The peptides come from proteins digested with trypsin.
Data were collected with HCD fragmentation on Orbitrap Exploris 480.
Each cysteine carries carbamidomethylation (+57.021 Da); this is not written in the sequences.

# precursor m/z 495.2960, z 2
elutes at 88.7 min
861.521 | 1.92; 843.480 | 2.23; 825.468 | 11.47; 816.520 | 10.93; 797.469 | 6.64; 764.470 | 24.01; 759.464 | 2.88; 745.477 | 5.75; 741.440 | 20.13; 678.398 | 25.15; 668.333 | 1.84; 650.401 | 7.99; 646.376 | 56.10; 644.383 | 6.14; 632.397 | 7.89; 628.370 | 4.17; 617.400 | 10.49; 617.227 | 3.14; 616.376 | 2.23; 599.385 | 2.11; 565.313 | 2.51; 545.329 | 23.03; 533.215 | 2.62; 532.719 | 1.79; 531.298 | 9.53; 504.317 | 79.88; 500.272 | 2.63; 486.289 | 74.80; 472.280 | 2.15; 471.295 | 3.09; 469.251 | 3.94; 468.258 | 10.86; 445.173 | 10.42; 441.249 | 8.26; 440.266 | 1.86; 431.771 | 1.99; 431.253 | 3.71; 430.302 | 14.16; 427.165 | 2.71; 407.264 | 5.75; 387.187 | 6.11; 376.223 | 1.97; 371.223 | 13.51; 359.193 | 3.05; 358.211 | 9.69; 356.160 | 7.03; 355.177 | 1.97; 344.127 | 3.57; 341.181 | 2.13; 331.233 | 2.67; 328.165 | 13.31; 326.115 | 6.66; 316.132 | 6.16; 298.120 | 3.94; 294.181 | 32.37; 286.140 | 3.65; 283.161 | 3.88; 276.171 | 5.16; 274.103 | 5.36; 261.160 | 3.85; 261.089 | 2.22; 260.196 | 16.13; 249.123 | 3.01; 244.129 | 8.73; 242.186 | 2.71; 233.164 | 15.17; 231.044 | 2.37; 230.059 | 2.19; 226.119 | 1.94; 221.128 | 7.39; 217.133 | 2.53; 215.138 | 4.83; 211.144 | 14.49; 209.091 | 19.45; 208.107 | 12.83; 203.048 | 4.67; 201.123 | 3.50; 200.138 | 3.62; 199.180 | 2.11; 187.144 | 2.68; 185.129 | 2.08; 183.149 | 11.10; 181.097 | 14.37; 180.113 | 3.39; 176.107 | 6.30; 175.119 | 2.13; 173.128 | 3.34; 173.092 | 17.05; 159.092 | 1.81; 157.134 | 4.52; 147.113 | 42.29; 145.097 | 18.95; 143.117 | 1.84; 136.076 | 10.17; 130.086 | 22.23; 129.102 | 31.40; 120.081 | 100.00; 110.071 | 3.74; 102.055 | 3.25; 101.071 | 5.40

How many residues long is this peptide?
Its length is 8 residues.

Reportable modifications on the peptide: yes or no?
None to report.

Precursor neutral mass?
988.577 Da, which is the difference m/z − 1.00728 multiplied by 2.

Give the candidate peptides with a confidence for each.
QPFLPLFK
Conf.: 0.99

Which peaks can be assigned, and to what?
101.071 (a1), 120.081 (imm F), 129.102 (y1-18), 130.086 (y1-17), 147.113 (y1), 183.149 (int. LP-28), 208.107 (b2-18), 209.091 (b2-17), 211.144 (int. LP), 226.119 (b2), 233.164 (int. FL-28), 261.160 (int. FL), 276.171 (y2-18), 294.181 (y2), 355.177 (b3-18), 356.160 (b3-17), 358.211 (int. PFL), 407.264 (y3), 468.258 (b4-18), 471.295 (int. FLPL), 486.289 (precursor-18^2), 504.317 (y4), 565.313 (b5-18), 617.400 (y5), 678.398 (b6-18), 764.470 (y6), 825.468 (b7-18), 843.480 (b7), 861.521 (y7)

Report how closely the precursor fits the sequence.
Compared with the calculated m/z (495.2946), the error amounts to +2.9 ppm.

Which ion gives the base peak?
m/z 120.081: imm F, the immonium ion of phenylalanine.